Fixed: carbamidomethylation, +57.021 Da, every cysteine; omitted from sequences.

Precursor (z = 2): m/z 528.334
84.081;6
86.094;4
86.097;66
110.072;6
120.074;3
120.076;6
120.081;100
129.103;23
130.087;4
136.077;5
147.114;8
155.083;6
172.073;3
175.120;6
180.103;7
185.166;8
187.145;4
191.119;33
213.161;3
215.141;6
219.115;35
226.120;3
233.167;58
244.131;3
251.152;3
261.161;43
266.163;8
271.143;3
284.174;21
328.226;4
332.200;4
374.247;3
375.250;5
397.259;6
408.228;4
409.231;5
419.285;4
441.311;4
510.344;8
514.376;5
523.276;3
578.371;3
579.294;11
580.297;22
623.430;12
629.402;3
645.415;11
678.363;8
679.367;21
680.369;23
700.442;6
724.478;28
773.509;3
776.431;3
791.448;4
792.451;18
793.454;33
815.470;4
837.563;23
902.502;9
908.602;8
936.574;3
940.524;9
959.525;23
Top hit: FALTLLIHK (confident, 99%)
Modified residues: none
Elemental formula: C52H86N12O11
Intensity explained: 51%
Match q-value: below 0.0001
Precursor neutral mass: 1054.653 Da
Residues the ladder does not order: none
Ions assigned:
84.081;6 immonium K-NH3
86.094;4 n/a
86.097;66 immonium L/I
110.072;6 immonium H
120.074;3 n/a
120.076;6 n/a
120.081;100 immonium F
129.103;23 y1-H2O
130.087;4 y1-NH3
136.077;5 n/a
147.114;8 y1
155.083;6 n/a
172.073;3 n/a
175.120;6 n/a
180.103;7 n/a
185.166;8 n/a
187.145;4 int LT-CO
191.119;33 a2
213.161;3 n/a
215.141;6 int LT
219.115;35 b2
226.120;3 n/a
233.167;58 n/a
244.131;3 n/a
251.152;3 int IH
261.161;43 n/a
266.163;8 y2-H2O
271.143;3 n/a
284.174;21 y2
328.226;4 int LTL
332.200;4 b3
374.247;3 n/a
375.250;5 n/a
397.259;6 y3
408.228;4 n/a
409.231;5 n/a
419.285;4 y7++
441.311;4 int LTLL
510.344;8 y4
514.376;5 n/a
523.276;3 n/a
578.371;3 n/a
579.294;11 n/a
580.297;22 n/a
623.430;12 y5
629.402;3 n/a
645.415;11 n/a
678.363;8 n/a
679.367;21 n/a
680.369;23 n/a
700.442;6 n/a
724.478;28 y6
773.509;3 n/a
776.431;3 n/a
791.448;4 n/a
792.451;18 n/a
793.454;33 n/a
815.470;4 n/a
837.563;23 y7
902.502;9 n/a
908.602;8 y8
936.574;3 n/a
940.524;9 n/a
959.525;23 n/a

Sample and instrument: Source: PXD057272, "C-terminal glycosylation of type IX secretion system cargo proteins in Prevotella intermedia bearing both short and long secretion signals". Sample species: Prevotella intermedia ATCC 25611 = DSM 20706. Recorded for this sample: strain: ATCC 25611; medium: brain-heart infusion and tryptic soy broth with hemin, vitamin K and cysteine; time: 24 h growth. Digestion protease: trypsin. The spectra were recorded on Orbitrap Fusion Lumos.